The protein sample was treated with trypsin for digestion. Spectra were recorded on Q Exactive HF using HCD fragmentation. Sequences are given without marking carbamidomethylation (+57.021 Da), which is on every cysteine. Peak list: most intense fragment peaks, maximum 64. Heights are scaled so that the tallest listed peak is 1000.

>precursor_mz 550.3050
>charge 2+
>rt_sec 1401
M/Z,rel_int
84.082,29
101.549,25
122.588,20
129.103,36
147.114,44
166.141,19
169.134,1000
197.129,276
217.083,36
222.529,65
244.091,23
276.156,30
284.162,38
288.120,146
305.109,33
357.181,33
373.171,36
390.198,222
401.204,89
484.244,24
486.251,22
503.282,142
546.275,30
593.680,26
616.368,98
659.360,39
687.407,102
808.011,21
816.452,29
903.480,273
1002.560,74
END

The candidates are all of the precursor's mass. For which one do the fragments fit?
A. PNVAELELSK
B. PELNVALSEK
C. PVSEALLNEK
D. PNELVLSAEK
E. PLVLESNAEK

C.

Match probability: 0.99
Assignments:
a2: 169.134
b2: 197.129
y8: 903.480
y3: 390.198
internal-SEA: 288.120
y4: 503.282
y6: 687.407
y5: 616.368
internal-SEAL: 401.204
y9: 1002.560
y1: 147.114
b3: 284.162
y1-H2O: 129.103
internal-SE: 217.083
y3-NH3: 373.171
internal-LNE: 357.181
y2: 276.156
y7: 816.452
imm K-NH3: 84.082
b5: 484.244
internal-NE: 244.091
y4-NH3: 486.251